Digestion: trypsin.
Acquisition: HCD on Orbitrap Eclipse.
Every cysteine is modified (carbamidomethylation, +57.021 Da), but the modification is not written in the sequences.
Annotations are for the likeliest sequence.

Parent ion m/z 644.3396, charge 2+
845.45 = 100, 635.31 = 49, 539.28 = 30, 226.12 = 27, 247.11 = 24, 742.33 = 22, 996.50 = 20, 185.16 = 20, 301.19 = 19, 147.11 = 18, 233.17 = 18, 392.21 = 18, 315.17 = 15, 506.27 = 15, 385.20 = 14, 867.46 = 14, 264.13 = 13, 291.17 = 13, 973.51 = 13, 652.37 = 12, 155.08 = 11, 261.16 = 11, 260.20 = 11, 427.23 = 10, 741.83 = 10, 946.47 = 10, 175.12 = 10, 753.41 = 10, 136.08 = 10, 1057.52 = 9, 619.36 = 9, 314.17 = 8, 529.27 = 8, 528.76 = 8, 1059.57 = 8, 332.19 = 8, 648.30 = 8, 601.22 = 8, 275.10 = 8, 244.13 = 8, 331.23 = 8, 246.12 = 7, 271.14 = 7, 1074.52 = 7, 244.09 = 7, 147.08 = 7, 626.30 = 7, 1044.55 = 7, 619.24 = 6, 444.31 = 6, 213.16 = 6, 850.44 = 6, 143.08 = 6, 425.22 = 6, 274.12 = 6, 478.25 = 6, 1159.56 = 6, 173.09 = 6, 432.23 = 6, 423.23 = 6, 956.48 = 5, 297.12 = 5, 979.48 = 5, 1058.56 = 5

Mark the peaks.
imm. Y = 136.08, b2-H2O+ = 155.08, b2+ = 173.09, y1+ = 175.12, b3-H2O+ = 226.12, b3+ = 244.13, internal-AAQ = 271.14, b4+ = 315.17, y7++ = 423.23, y8-H2O++ = 478.25, y4+ = 506.27, y5+ = 619.36, y7+ = 845.45, y8-NH3+ = 956.48, y8+ = 973.51, y9+ = 1044.55

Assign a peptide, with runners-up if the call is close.
  ATAAQPELPAYR, very high, 99%
Further peaks fit a co-eluting peptide: QYENTIFTGSK, charge 2, m/z 644.31; its peaks: y1+ = 147.11, y3+ = 291.17, y4+ = 392.21, y5+ = 539.28, y6+ = 652.37, y7+ = 753.41, y8+ = 867.46, y9+ = 996.50, y10+ = 1159.56